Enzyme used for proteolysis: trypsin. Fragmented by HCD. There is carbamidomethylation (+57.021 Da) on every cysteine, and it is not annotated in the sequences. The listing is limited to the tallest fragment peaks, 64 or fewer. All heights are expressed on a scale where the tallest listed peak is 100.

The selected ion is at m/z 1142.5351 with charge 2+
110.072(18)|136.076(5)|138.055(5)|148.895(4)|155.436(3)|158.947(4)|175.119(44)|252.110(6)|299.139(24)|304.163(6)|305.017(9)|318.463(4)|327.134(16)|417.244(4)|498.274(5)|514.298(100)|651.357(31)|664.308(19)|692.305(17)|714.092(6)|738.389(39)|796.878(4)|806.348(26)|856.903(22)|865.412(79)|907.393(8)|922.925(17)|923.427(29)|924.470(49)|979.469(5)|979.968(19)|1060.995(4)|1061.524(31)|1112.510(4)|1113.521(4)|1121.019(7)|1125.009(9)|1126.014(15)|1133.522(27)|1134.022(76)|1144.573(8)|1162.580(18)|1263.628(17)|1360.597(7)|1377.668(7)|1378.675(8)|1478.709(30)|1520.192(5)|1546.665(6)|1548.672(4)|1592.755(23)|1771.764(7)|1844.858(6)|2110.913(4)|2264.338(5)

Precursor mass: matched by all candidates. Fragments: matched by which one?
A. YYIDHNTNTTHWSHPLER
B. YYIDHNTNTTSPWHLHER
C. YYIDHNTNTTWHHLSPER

Answer: A
Per candidate, the matched b and y ions number 25 for A, 18 for B and 20 for C.

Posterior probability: 0.99
Peaks accounted for: y1 175.119 | y2 304.163 | y3 417.244 | y4 514.298 | y5 651.357 | y6 738.389 | y7 924.470 | y8 1061.524 | y9 1162.580 | y10 1263.628 | y11 1377.668 | y12 1478.709 | y13 1592.755 | y13 2+ 796.878 | y14 2+ 865.412 | y15 1844.858 | y15 2+ 922.925 | y16 2+ 979.469 | y17 2+ 1060.995 | b2 327.134 | b5 692.305 | b6 806.348 | b7 907.393 | b11 1360.597 | b12 1546.665 | y9-H2O 1144.573 | y14-NH3 2+ 856.903 | a2 299.139 | a5 664.308 | parent-H2O 2+ 1133.522 | parent-NH3 2+ 1134.022 | internal HN 252.110 | imm(H) 110.072 | imm(Y) 136.076 | y15 2+ M+1 923.427 | y11 M+1 1378.675